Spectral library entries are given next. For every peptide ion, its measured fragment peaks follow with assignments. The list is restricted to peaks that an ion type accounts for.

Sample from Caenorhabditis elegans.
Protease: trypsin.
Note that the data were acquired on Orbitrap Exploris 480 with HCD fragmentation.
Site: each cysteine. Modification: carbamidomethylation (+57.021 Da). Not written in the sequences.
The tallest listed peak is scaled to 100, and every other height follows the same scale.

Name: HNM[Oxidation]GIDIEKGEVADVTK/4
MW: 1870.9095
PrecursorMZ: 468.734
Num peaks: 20
129.102 78 y1-H2O
130.086 16 y1-NH3
147.112 42 y1
200.075 46 b3++
228.586 11 b4++
248.159 37 y2
252.109 25 b2
347.227 15 y3
399.139 11 b3
456.165 100 b4
462.254 19 y4
473.764 17 y9++
529.280 12 y10-H2O++
529.776 21 y10-NH3++
533.288 25 y5
538.284 13 y10++
594.827 18 y11++
652.340 59 y12++
818.413 40 y8
946.515 14 y9
Confidence in the match: confident

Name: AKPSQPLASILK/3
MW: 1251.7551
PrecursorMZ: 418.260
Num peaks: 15
129.101 100 y1-H2O
130.086 17 y1-NH3
147.112 37 y1
200.138 17 b2
260.196 23 y2
295.140 11 int PSQ-H2O
313.149 16 int PSQ
371.245 24 y7++
384.221 37 b4
460.313 14 y4
495.256 9 b5-NH3
512.282 24 b5
531.346 53 y5
644.432 14 y6
741.485 24 y7
Confidence in the match: confident

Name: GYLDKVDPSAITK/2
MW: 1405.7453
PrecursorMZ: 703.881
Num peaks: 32
129.101 47 y1-H2O
130.085 13 y1-NH3
136.075 11 imm(Y)
147.112 18 y1
187.144 5 int IT-CO
193.096 53 a2
215.139 6 int IT
221.091 39 b2
230.149 11 y2-H2O
244.127 17 int DK
248.159 55 y2
334.175 16 b3
357.214 7 int LDK
361.246 13 y3
449.202 8 b4
479.779 15 y9++
514.753 8 b10-H2O++
537.289 19 y10++
593.835 21 y11++
616.362 100 y6
658.352 6 b6-H2O
676.360 26 b6
694.864 10 p-H2O++
695.366 12 p-NH3++
731.390 41 y7
791.384 33 b7
830.458 46 y8
958.554 19 y9
1046.513 26 b10
1073.583 31 y10
1159.597 15 b11
1186.658 11 y11
Confidence in the match: confident